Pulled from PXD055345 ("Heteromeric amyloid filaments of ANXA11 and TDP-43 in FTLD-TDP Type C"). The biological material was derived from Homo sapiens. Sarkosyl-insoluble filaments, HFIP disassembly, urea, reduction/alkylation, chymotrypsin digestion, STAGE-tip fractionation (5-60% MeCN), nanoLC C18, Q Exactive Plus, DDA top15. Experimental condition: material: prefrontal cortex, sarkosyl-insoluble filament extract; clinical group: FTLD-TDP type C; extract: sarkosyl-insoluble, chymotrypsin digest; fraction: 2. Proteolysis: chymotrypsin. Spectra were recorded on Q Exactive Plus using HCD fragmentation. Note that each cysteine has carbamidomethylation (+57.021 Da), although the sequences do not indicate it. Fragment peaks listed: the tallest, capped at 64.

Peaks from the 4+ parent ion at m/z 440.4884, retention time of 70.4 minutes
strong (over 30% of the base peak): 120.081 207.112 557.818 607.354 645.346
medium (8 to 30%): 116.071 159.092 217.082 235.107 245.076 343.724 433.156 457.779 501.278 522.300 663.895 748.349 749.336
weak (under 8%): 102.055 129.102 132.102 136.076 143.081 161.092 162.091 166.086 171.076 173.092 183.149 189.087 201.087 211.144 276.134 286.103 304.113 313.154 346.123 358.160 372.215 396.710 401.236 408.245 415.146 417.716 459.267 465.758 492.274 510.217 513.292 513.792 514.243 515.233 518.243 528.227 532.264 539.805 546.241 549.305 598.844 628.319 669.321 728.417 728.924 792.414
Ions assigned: 132.10 -> y1, 343.72 -> y5^2, 408.25 -> y6^2, 457.78 -> y7^2, 522.30 -> y8^2, 557.82 -> y9^2, 372.22 -> y9^3, 607.35 -> y10^2, 663.90 -> y11^2, 728.42 -> y12^2, 189.09 -> b2, 304.11 -> b3, 433.16 -> b4, 546.24 -> b5, 513.29 -> y8-H2O^2, 513.79 -> y8-NH3^2, 549.31 -> y9-NH3^2, 598.84 -> y10-NH3^2, 171.08 -> b2-H2O, 286.10 -> b3-H2O, 415.15 -> b4-H2O, 528.23 -> b5-H2O, 161.09 -> a2, 518.24 -> a5, 346.12 -> internal-TDE, 358.16 -> internal-DEL, 102.06 -> immonium E, 728.92 -> y12^2 iso1
Hits:
1. STDELVAEVEKRNRL (0.99)
Mods: none
Formula: C73H127N23O27
Monoisotopic mass: 1757.9272 Da
Error: -1.5 ppm
Explained intensity: 42%
Bonds covered: 10 of 14
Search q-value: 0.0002
Neutral mass: 1757.924 Da